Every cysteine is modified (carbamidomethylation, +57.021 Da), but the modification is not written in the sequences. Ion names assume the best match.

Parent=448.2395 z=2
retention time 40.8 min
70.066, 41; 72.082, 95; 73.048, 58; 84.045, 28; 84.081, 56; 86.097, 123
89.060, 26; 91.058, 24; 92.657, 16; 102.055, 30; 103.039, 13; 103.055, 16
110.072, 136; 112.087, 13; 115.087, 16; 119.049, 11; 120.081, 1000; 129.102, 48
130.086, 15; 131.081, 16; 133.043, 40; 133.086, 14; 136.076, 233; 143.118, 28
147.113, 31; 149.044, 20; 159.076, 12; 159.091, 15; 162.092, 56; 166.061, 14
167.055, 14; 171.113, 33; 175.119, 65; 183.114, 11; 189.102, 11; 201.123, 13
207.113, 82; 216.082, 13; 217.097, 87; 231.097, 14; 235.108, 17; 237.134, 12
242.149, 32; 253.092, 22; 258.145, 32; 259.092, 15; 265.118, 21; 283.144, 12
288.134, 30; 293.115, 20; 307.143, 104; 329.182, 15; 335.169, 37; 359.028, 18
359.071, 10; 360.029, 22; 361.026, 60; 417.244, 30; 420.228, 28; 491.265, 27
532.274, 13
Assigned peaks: y1 at 147.113, y2 at 307.143, y3 at 420.228, y4 at 491.265, b2 at 235.108, y1-H2O at 129.102, y1-NH3 at 130.086, b2-H2O at 217.097, b3-H2O at 288.134, a2 at 207.113, int. SA-CO at 131.081, int. AV-CO at 143.118, int. SA at 159.076, int. AV at 171.113, int. AVA at 242.149, int. SAV at 258.145, int. SAVA at 329.182, imm(V) at 72.082, imm(K-NH3) at 84.081, imm(L/I) at 86.097, imm(F) at 120.081, imm(C(cam)) at 133.043
Putative peptide: FSAVALCK
Match confidence: 70%
Alternative assignments: none of these (confidence 30%)
Observed mass: 894.464 Da

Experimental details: The sample under study is from Homo sapiens. The sample: strain: MO3.13 oligodendroglial cell line; material: cells; treatment: untreated control; medium: DMEM high glucose with 10% FBS. Enzymatic digestion was performed using trypsin. MS/MS on Q Exactive, fragmentation by HCD.